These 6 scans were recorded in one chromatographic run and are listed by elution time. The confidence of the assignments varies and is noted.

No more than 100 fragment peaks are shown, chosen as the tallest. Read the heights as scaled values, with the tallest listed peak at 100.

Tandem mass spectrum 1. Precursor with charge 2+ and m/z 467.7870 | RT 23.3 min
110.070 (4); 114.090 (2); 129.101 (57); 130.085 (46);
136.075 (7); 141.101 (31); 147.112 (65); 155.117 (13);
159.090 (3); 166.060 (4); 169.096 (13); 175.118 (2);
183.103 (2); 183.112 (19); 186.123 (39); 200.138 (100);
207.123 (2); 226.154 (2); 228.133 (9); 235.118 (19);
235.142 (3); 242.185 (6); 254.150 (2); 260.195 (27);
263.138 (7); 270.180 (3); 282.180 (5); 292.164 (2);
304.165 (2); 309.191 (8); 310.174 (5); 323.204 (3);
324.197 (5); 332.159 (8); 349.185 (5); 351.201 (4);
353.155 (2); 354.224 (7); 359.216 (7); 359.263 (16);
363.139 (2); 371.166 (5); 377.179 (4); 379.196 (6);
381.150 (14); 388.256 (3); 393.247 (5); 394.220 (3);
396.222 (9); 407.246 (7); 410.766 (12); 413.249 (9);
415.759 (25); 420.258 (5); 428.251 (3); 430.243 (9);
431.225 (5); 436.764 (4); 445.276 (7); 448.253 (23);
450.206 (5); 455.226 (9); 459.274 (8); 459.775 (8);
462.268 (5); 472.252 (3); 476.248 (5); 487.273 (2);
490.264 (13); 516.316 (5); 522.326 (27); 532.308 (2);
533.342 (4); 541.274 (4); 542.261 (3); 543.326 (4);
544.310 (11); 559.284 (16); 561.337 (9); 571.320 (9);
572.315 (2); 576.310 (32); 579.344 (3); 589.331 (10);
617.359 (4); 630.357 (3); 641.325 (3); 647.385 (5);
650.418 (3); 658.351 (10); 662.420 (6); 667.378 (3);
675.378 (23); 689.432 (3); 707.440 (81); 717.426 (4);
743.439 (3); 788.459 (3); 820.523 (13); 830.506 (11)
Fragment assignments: 147.112 = y1 +K, 260.195 = y2 +L, 359.263 = y3 +V, 522.326 = y4 +Y, 707.440 = y5 +K(+57.02), 354.224 = y5++, 820.523 = y6 +I, 410.766 = y6++, 228.133 = b2 +NI, 413.249 = b3 +K(+57.02), 576.310 = b4 +Y, 675.378 = b5 +V, 788.459 = b6 +L, 129.101 = y1-H2O, 130.085 = y1-NH3, 242.185 = y2-H2O, 396.222 = b3-NH3, 559.284 = b4-NH3, 658.351 = b5-NH3, 200.138 = a2, 647.385 = a5, 459.274 = parent-NH3++, 235.142 = internal YV-CO, 263.138 = internal YV, 349.185 = internal K(+57.02)Y, 448.253 = internal K(+57.02)YV, 462.268 = internal IK(+57.02)Y, 561.337 = internal IK(+57.02)YV, 136.075 = imm(Y), 459.775 = parent-NH3++ 13C
Best hit: NIK(+57.02)YVLK
Reliability: 90%
Not ruled out: n/a
Modified residues: carbamidomethylation on K3; Elemental formula: C44H75N11O11; Calculated mass: 933.5648 Da; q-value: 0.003; Precursor neutral mass: 933.559 Da

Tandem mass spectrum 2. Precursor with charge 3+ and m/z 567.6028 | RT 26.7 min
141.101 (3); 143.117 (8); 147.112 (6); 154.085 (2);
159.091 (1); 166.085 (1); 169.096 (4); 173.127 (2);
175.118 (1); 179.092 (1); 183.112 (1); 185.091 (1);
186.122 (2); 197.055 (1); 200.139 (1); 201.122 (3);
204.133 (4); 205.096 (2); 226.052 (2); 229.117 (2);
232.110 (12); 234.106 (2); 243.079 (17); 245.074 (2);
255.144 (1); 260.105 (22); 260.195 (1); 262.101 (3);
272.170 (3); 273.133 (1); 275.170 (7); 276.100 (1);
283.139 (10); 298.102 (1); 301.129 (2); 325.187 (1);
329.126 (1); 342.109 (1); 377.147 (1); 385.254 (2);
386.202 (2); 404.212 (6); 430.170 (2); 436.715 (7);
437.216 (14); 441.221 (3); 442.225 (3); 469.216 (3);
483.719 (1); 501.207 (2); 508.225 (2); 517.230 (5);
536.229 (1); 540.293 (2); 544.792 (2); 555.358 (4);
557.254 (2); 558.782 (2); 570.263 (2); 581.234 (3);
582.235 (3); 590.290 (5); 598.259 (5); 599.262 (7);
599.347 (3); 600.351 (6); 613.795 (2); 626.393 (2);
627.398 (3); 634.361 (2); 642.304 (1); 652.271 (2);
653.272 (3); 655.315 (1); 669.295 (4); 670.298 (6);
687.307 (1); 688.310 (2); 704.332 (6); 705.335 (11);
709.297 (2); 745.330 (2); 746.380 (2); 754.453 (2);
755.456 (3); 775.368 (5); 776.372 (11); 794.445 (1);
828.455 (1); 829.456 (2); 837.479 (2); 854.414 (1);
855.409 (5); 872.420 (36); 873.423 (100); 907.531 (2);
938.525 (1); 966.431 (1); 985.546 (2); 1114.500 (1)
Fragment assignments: none
Best hit: unassigned
Precursor neutral mass: 1699.787 Da

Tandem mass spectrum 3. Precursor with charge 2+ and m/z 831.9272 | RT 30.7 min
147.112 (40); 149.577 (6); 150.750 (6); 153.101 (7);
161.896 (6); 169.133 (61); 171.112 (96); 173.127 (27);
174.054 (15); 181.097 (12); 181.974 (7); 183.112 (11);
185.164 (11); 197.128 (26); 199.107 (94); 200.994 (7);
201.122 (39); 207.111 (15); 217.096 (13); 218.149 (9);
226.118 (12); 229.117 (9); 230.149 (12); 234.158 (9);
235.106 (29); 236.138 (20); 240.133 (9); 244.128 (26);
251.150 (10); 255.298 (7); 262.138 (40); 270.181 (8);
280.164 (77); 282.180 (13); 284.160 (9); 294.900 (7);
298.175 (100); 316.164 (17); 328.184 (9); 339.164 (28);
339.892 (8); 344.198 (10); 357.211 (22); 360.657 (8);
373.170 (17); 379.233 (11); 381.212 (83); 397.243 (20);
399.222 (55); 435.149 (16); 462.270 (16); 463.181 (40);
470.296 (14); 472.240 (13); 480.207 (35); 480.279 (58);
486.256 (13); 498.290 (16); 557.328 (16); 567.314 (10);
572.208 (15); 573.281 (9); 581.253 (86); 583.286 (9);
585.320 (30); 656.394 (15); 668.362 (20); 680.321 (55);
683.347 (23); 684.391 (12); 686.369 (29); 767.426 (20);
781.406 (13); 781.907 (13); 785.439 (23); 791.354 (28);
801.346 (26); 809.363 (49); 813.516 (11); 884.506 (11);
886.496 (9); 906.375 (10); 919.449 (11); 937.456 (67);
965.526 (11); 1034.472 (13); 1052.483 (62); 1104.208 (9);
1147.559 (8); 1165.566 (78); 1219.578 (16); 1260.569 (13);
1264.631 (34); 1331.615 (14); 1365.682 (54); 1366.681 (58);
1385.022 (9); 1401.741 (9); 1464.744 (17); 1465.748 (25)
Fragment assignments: 147.112 = y1 +K, 262.138 = y2 +D, 480.207 = y3 +W(+31.99), 581.253 = y4 +T, 680.321 = y5 +V, 809.363 = y6 +E, 937.456 = y7 +K, 1052.483 = y8 +D, 1165.566 = y9 +I, 583.286 = y9++, 1264.631 = y10 +V, 1365.682 = y11 +T, 683.347 = y11++, 1464.744 = y12 +V, 781.406 = y13++ +P, 199.107 = b2 +TP, 298.175 = b3 +V, 399.222 = b4 +T, 498.290 = b5 +V, 244.128 = y2-H2O, 463.181 = y3-NH3, 791.354 = y6-H2O, 919.449 = y7-H2O, 1034.472 = y8-H2O, 1147.559 = y9-H2O, 181.097 = b2-H2O, 280.164 = b3-H2O, 381.212 = b4-H2O, 480.279 = b5-H2O, 965.526 = b9-H2O, 171.112 = a2, 270.181 = a3, 470.296 = a5, 169.133 = internal PV-CO, 173.127 = internal VT-CO, 183.112 = internal VT-H2O, 197.128 = internal PV, 201.122 = internal VT, 229.117 = internal ID, 328.184 = internal VID, 357.211 = internal IDK, 373.170 = internal DKE, 397.243 = internal PVTV, 435.149 = internal TW(+31.99)D, 472.240 = internal DKEV, 486.256 = internal IDKE, 781.907 = y13++ 13C, 1366.681 = y11 13C, 1465.748 = y12 13C
Best hit: TPVTVIDKEVTW(+31.99)DK
Reliability: 90%
Not ruled out: n/a
Modified residues: dioxidation on W12; Elemental formula: C74H119N17O26; Calculated mass: 1661.8512 Da; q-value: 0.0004; Precursor neutral mass: 1661.840 Da

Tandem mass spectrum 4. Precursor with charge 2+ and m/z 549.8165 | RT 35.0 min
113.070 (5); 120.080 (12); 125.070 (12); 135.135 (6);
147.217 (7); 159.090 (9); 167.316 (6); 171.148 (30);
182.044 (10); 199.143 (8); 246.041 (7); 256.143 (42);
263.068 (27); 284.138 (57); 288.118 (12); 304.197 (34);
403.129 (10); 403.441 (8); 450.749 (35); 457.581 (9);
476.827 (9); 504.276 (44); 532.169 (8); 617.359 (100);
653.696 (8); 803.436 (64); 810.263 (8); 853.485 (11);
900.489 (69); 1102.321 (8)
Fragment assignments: 304.197 = y2 +TR(+28.03), 504.276 = y4 +AE, 617.359 = y5 +I, 803.436 = y6 +W, 900.489 = y7 +P, 450.749 = y7++, 199.143 = b2 +VV, 171.148 = a2, 256.143 = internal PW-CO, 284.138 = internal PW, 159.090 = imm(W)
Best hit: VVPWIAETR(+28.03)
Reliability: 85%
Not ruled out: n/a
Modified residues: dimethylation on R9; Elemental formula: C52H83N13O13; Calculated mass: 1097.6233 Da; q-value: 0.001; Precursor neutral mass: 1097.618 Da

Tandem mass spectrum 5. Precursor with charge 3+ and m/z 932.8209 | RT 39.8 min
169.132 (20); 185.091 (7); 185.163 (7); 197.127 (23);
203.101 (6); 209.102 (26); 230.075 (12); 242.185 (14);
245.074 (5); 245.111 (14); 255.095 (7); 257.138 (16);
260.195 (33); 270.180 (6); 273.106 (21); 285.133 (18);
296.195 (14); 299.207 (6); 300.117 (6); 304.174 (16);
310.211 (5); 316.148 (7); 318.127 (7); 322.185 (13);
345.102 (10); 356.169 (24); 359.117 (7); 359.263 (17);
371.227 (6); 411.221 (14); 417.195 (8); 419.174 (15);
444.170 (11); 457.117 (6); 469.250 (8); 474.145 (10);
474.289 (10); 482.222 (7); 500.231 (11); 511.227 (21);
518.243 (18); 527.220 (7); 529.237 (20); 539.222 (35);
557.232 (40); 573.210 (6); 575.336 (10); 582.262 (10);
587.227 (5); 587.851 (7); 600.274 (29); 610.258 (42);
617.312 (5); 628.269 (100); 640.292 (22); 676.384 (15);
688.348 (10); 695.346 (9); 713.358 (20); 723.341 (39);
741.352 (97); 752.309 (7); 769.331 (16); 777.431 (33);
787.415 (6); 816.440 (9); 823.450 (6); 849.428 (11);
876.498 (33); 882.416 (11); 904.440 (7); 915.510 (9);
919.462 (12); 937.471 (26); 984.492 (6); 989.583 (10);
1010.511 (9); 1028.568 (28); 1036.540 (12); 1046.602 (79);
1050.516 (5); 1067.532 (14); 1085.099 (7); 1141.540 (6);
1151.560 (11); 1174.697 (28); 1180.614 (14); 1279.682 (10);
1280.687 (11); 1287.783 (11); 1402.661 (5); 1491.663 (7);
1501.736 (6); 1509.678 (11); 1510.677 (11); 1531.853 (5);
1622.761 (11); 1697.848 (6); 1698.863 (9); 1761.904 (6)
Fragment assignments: 260.195 = y2 +IK, 359.263 = y3 +V, 474.289 = y4 +D, 575.336 = y5 +T, 676.384 = y6 +T, 777.431 = y7 +T, 876.498 = y8 +V, 989.583 = y9 +I, 1046.602 = y10 +G, 1174.697 = y11 +K, 587.851 = y11++, 1287.783 = y12 +L, 1531.853 = y14 +DE, 823.450 = y15++ +N, 1085.099 = y20++, 273.106 = b2 +E(+14.02)E, 557.232 = b4 +FH, 628.269 = b5 +A, 741.352 = b6 +L, 937.471 = b8 +PV, 1036.540 = b9 +V, 1151.560 = b10 +D, 1509.678 = b13 +NDE, 1622.761 = b14 +L, 904.440 = b16++ +KG, 1010.511 = b18++ +IV, 242.185 = y2-H2O, 255.095 = b2-H2O, 539.222 = b4-H2O, 610.258 = b5-H2O, 723.341 = b6-H2O, 919.462 = b8-H2O, 1491.663 = b13-H2O, 245.111 = a2, 529.237 = a4, 600.274 = a5, 713.358 = a6, 169.132 = internal PV-CO, 185.091 = internal TT-H2O, 197.127 = internal PV, 203.101 = internal TT, 209.102 = internal HA, 230.075 = internal DN, 245.074 = internal DE, 257.138 = internal FH-CO, 270.180 = internal GIV, 285.133 = internal FH, 296.195 = internal PVV, 299.207 = internal LKG, 300.117 = internal TTD-H2O, 310.211 = internal LPV, 316.148 = internal TDV, 318.127 = internal TTD, 322.185 = internal HAL, 345.102 = internal DND, 356.169 = internal FHA, 359.117 = internal NDE, 371.227 = internal ELK, 411.221 = internal PVVD, 417.195 = internal TTDV, 419.174 = internal TTTD, 444.170 = internal VDND, 469.250 = internal FHAL, 474.145 = internal DNDE, 640.292 = internal PVVDND, 1510.677 = b13 13C
Best hit: E(+14.02)EFHALPVVDNDELKGIVTTTDVIK
Reliability: 45%
Not ruled out: EE(+14.02)FHALPVVDNDELKGIVTTTDVIK, 45%
Precursor neutral mass: 2795.441 Da

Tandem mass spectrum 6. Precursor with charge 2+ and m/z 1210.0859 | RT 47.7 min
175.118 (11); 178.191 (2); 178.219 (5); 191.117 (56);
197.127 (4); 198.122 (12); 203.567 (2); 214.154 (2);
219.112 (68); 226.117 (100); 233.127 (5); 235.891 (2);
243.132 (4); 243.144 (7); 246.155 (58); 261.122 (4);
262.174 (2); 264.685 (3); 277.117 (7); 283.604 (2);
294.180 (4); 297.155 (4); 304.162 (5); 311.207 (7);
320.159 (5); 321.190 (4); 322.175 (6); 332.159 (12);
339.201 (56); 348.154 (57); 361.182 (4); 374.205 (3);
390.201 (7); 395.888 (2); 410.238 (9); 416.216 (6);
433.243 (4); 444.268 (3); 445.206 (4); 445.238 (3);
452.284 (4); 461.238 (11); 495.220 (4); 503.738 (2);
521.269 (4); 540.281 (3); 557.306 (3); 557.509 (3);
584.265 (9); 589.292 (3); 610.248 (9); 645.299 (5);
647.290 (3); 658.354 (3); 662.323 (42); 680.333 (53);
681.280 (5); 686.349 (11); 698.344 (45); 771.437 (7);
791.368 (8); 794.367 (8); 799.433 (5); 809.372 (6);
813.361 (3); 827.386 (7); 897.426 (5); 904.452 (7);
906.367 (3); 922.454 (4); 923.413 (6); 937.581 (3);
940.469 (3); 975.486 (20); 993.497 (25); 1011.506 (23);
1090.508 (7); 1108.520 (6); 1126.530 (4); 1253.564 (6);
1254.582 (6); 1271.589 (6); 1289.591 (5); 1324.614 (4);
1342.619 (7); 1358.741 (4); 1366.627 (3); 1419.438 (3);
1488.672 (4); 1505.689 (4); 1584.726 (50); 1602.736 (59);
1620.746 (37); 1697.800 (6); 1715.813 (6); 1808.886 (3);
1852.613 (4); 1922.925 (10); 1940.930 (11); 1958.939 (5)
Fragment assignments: 175.118 = y1 +R, 246.155 = y2 +A, 361.182 = y3 +D, 698.344 = y6 +SHI, 827.386 = y7 +E, 940.469 = y8 +L, 1011.506 = y9 +A, 1126.530 = y10 +D, 1289.591 = y11 +Y, 645.299 = y11++, 1620.746 = y14 +PYA, 1958.939 = y17 +PQL, 219.112 = b2 +AF, 348.154 = b3 +E, 461.238 = b4 +L, 686.349 = b6 +PQ, 799.433 = b7 +L, 1808.886 = b16, 680.333 = y6-H2O, 809.372 = y7-H2O, 993.497 = y9-H2O, 1108.520 = y10-H2O, 1271.589 = y11-H2O, 1342.619 = y12-H2O, 1505.689 = y13-H2O, 1602.736 = y14-H2O, 1715.813 = y15-H2O, 922.454 = y16-H2O++, 1940.930 = y17-H2O, 540.281 = b5-H2O, 191.117 = a2, 320.159 = a3, 433.243 = a4, 658.354 = a6, 771.437 = a7, 198.122 = internal PQ-CO, 226.117 = internal PQ, 233.127 = internal PY-CO, 243.132 = internal EL, 261.122 = internal PY, 277.117 = internal FE, 332.159 = internal PYA, 339.201 = internal LPQ, 374.205 = internal LPY, 390.201 = internal FEL, 445.238 = internal LPYA, 452.284 = internal LPQL, 495.220 = internal PYAY, 610.248 = internal PYAYD, 681.280 = internal PYAYDA
Best hit: AFELPQLPYAYDALESHIDAR
Reliability: 75%
Not ruled out: n/a
Precursor neutral mass: 2418.157 Da

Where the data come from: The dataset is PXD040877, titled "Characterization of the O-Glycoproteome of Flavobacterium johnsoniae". Source species: Flavobacterium johnsoniae UW101. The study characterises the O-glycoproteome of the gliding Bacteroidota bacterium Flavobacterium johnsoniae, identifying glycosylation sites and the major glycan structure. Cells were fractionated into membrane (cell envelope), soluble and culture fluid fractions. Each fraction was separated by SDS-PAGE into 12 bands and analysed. The sample was digested using trypsin. Note that the instrument was Orbitrap Fusion Lumos.